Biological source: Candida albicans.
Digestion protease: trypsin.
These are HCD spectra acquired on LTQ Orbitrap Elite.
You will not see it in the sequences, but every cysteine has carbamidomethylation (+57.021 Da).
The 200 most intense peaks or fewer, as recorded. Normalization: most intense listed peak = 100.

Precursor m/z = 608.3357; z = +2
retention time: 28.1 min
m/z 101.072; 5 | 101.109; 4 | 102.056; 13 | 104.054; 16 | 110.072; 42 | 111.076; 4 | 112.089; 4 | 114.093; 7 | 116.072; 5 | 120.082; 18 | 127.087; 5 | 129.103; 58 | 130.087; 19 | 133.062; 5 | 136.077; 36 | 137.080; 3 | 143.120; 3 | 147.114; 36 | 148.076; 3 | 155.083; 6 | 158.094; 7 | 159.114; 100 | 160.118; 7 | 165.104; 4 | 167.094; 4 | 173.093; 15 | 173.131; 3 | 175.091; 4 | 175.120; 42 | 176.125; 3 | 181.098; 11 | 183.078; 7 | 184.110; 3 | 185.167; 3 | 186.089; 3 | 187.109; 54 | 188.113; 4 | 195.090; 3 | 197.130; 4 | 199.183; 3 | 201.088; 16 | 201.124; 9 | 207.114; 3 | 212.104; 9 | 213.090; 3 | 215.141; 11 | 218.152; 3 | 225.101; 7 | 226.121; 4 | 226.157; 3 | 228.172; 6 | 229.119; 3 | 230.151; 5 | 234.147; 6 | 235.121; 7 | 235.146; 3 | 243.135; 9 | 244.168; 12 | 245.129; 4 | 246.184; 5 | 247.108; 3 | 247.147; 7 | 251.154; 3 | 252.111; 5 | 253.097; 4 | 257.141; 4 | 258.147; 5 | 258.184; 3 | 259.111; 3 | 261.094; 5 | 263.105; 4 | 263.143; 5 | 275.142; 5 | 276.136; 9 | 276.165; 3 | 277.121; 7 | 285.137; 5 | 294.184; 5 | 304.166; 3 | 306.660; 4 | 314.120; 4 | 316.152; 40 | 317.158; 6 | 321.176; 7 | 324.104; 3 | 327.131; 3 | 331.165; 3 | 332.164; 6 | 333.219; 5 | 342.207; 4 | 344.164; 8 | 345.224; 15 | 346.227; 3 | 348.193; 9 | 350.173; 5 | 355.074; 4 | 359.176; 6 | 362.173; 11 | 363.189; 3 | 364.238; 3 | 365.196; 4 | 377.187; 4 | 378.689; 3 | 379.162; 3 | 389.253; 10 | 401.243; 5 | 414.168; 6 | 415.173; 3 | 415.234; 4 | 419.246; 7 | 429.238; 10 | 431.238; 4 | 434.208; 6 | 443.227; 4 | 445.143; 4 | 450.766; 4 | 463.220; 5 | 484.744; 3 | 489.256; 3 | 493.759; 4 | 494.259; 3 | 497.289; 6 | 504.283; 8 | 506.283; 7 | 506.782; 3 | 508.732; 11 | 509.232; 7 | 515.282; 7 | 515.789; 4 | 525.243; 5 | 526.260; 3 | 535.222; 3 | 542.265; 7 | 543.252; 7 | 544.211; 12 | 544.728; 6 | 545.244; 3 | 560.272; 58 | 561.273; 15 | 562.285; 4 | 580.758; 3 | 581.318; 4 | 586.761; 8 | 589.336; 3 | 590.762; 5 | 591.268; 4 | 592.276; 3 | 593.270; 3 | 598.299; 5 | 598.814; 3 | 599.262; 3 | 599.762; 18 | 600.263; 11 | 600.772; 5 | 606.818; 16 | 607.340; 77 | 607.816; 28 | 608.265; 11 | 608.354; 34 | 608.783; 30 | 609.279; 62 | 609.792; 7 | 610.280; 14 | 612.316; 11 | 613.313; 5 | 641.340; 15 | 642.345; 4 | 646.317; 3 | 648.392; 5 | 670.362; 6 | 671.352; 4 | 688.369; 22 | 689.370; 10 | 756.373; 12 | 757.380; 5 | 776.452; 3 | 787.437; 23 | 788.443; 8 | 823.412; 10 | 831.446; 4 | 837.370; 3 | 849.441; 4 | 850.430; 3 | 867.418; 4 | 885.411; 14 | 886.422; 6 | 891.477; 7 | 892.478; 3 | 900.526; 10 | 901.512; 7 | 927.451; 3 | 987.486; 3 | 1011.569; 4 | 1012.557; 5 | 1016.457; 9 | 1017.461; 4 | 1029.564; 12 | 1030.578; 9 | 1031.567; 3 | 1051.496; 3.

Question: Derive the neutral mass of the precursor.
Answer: Applying (m/z − 1.00728) × 2 yields 1214.657 Da.

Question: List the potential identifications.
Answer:
  SVEIVKPDNSK (almost certain, 99%)

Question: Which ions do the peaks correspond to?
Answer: 147.114 y1, 234.147 y2, 348.193 y3, 463.220 y4, 560.272 y5, 688.369 y6, 787.437 y7, 900.526 y8, 450.766 y8++, 1029.564 y9, 515.282 y9++, 187.109 b2, 316.152 b3, 429.238 b4, 129.103 y1-H2O, 130.087 y1-NH3, 331.165 y3-NH3, 542.265 y5-H2O, 543.252 y5-NH3, 670.362 y6-H2O, 506.283 y9-H2O++, 159.114 a2, 401.243 a4, 327.131 internal PDN, 342.207 internal VEI, 414.168 internal PDNS, 101.109 K immonium, 102.056 E immonium, 160.118 a2 isotope, 188.113 b2 isotope, 317.158 b3 isotope, 415.173 internal PDNS isotope, 506.782 y9-H2O++ isotope, 515.789 y9++ isotope, 561.273 y5 isotope, 689.370 y6 isotope, 788.443 y7 isotope
Apparently also in the isolation window: EAMEDHDLTR (2+, m/z 608.77): 175.120 y1, 201.088 b2, 389.253 y3, 504.283 y4, 641.340 y5, 756.373 y6, 885.411 y7, 1016.457 y8